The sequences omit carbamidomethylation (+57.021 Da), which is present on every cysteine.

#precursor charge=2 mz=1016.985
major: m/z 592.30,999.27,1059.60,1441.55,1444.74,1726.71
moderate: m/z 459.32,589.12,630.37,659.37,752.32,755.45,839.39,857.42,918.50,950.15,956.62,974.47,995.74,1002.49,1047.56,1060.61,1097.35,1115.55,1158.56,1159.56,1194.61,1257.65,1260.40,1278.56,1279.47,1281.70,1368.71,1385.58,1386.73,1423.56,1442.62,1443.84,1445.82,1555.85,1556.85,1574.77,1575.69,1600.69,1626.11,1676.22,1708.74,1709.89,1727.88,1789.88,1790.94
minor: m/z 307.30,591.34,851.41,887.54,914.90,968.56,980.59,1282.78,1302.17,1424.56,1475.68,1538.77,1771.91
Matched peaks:
- 307.30: y3
- 592.30: y6
- 755.45: y7
- 918.50: y8
- 1047.56: y9
- 1194.61: y10
- 1281.70: y11
- 1444.74: y12
- 1600.69: y14
- 914.90: y16(2+)
- 752.32: b7
- 839.39: b8
- 1115.55: b10
- 1278.56: b11
- 1441.55: b12
- 1538.77: b13
- 1726.71: b15
- 968.56: b9-H2O
- 1423.56: b12-H2O
- 1708.74: b15-H2O
- 1279.47: b11+i
- 1282.78: y11+i
- 1424.56: b12-H2O+i
- 1442.62: b12+i
- 1445.82: y12+i
- 1709.89: b15-H2O+i
- 1727.88: b15+i
Candidate sequences:
1. GFLDGVYSFEYYPSTPGK(+6) [99%]
PTMs: a heavy SILAC label on K18 | Elemental formula: C91[13C]6H131N19O29 | Theoretical neutral mass: 2031.9561 Da | Protein's organism: Mus musculus | Measured neutral mass: 2031.955 Da | Order not fixed by the main ion series: G1-F2, L3-D4, G5-V6, S14-T15, P16-K18

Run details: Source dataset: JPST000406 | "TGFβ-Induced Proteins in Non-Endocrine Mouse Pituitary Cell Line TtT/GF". Sample from Mus musculus. Sample conditions: strain: TtT/GF; material: cultured cells; silac mix: vehicle (light) and TGFβ (heavy); fraction: fraction 3. Proteolysis was carried out with trypsin. The instrument used was LTQ Orbitrap. Expect fragment mass errors of up to 0.5 m/z.